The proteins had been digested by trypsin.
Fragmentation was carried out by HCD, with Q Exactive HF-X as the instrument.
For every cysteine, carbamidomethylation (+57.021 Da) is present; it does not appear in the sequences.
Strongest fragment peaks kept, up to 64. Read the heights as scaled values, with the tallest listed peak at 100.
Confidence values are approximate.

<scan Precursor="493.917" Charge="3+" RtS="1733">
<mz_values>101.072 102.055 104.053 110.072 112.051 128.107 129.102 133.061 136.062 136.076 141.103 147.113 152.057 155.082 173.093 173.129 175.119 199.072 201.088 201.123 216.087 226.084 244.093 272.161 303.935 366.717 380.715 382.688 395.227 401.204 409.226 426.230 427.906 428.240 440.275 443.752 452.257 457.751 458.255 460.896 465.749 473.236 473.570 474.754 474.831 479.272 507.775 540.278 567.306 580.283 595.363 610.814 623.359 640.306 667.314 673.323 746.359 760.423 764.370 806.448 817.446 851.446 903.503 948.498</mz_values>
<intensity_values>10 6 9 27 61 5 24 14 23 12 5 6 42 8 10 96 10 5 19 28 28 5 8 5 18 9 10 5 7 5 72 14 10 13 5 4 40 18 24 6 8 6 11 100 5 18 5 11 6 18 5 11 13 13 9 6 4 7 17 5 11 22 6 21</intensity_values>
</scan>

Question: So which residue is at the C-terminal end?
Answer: Arginine, i.e. R.

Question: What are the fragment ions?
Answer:
101.072,imm. Q
102.055,imm. E
104.053,imm. M
110.072,imm. H
173.129,a2
175.119,y1
201.123,b2
272.161,b3
401.204,b4
426.230,y7 2+
440.275,y3
465.749,y8-H2O 2+
474.754,y8 2+
540.278,y9 2+
640.306,y11 2+
851.446,y7
948.498,y8

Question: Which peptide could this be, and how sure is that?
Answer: TVAEMPPAQDHKR 0.99